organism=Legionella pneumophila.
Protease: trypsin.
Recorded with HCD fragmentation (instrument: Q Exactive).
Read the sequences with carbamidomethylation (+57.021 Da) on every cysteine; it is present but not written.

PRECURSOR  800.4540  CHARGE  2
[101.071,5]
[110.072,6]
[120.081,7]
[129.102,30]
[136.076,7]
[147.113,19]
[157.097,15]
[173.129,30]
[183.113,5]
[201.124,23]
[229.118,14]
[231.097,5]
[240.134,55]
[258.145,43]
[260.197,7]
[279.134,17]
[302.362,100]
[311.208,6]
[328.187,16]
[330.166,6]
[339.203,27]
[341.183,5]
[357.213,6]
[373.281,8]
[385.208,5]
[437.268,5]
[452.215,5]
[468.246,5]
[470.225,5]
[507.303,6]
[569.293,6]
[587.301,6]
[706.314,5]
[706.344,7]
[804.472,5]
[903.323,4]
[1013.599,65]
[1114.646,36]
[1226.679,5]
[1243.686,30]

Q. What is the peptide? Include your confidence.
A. GVTVETPNNTTILLK [very strong, 99%]

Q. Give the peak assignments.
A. a2 at 129.10, y1 at 147.11, b2 at 157.10, int. VT-CO at 173.13, int. VT-H2O at 183.11, int. VT at 201.12, int. VE at 229.12, int. ET at 231.10, b3-H2O at 240.13, b3 at 258.15, y2 at 260.20, int. TVE at 330.17, b4-H2O at 339.20, b4 at 357.21, y3 at 373.28, b5-H2O at 468.25, y9²⁺ at 507.30, b6-H2O at 569.29, b6 at 587.30, y9 at 1013.60, y10 at 1114.65, y11 at 1243.69

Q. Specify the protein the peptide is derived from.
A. Large ribosomal subunit protein uL6 (rplF, Q5ZYM8), residues 122 to 136.

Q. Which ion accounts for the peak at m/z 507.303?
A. What appears at m/z 507.303 is y9²⁺, namely the last 9 residues (PNNTTILLK), charge 2+.

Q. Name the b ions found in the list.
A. b2, b3, b4 and b6.